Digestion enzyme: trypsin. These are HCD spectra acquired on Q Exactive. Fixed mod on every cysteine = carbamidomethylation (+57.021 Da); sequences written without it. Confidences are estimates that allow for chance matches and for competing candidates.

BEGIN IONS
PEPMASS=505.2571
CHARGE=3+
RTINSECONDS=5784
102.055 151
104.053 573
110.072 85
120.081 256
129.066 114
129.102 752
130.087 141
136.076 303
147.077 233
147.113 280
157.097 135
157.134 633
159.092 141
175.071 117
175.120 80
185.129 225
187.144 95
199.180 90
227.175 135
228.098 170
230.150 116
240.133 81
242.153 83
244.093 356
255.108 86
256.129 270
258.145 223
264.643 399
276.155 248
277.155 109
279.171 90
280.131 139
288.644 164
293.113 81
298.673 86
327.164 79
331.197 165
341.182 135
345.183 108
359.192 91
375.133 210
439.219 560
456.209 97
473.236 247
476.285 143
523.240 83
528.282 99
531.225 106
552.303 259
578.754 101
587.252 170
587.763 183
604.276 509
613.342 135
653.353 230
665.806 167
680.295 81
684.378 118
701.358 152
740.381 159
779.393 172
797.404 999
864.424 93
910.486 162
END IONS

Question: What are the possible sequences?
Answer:
* TKDQMLGSTLYEK | 99%

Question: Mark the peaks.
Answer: 102.055 = immonium E, 104.053 = immonium M, 129.102 = y1-H2O+, 130.087 = y1-NH3+, 136.076 = immonium Y, 147.113 = y1+, 230.150 = b2+, 244.093 = int(DQ), 258.145 = y2-H2O+, 276.155 = y2+, 277.155 = int(LY), 293.113 = int(YE), 327.164 = b3-H2O+, 359.192 = int(LGST), 375.133 = int(DQM), 439.219 = y3+, 456.209 = b4-NH3+, 473.236 = b4+, 552.303 = y4+, 587.252 = b5-NH3+, 604.276 = b5+, 653.353 = y5+, 740.381 = y6+, 779.393 = y7-H2O+, 797.404 = y7+, 910.486 = y8+